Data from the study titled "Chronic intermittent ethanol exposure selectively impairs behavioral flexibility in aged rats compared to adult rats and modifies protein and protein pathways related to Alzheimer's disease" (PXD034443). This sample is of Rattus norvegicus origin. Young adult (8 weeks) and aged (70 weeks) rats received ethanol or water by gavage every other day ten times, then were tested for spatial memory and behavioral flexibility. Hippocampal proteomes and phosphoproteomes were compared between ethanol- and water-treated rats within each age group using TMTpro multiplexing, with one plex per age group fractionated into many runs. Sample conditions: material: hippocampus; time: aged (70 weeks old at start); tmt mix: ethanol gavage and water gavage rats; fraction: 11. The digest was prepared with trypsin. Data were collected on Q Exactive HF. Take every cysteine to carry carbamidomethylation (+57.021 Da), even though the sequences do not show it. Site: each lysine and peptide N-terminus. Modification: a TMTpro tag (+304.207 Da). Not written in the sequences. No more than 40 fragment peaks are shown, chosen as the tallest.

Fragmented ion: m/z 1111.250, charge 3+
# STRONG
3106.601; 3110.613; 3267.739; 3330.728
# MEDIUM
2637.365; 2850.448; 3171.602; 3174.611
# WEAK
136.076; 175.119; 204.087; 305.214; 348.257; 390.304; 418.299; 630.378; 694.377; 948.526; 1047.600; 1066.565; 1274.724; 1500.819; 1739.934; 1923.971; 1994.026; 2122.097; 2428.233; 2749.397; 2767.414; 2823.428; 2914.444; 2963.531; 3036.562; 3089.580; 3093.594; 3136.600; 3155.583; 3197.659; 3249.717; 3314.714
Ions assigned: 175.12 (y1); 948.53 (y9); 1047.60 (y10); 1274.72 (y12); 1500.82 (y14); 2428.23 (y21); 2767.41 (y24); 2914.44 (y25); 418.30 (b1); 694.38 (b3); 2749.40 (y24-H2O); 2850.45 (y25-CH4SO); 630.38 (b3-CH4SO); 1994.03 (b14-CH4SO); 2122.10 (b15-CH4SO); 390.30 (a1); 136.08 (imm Y); 305.21 (intact tag)
Interpretation: LM(+15.99)EPIYLVEIQCPEQVVGGIYGVLNR with a sodium ion in place of a proton (+21.982 Da) (unlocalised), 0.40; alternatively something unlisted, 0.60
Measured neutral mass: 3330.728 Da